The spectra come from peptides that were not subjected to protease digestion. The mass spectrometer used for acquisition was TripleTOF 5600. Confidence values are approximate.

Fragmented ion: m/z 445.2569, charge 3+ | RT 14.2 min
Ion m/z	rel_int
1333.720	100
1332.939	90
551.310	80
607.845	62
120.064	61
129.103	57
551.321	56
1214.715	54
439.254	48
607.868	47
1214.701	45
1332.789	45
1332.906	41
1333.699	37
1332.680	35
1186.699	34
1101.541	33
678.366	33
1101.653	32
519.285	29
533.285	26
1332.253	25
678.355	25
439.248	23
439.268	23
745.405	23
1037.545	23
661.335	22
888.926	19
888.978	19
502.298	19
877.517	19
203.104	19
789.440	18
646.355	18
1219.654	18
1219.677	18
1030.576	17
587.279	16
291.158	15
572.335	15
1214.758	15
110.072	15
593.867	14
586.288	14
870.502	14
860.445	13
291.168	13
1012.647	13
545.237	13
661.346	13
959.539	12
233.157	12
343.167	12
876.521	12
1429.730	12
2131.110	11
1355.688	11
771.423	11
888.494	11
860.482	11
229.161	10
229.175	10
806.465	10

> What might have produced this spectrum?
[Gln->pyro-Glu]-QVKGHGAKVAAALT
Est. probability: 99%

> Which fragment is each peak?
551.310,b12++
607.845,b13++
120.064,y1
439.254,prec-H2O+++
1214.701,b13
1186.699,a13
1101.653,b12
533.285,b5
789.440,b8
1030.576,b11
110.072,Imm-H
870.502,b9-H2O
661.346,b7
959.539,b10
233.157,y2
771.423,b8-H2O
888.494,b9

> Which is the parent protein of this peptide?
Hemoglobin subunit alpha (HBA, P01966, Bos taurus), residues 55 to 68.

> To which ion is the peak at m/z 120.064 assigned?
m/z 120.064 is labelled y1, which refers to the last residue (T), charge 1+.

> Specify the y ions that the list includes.
y1 and y2.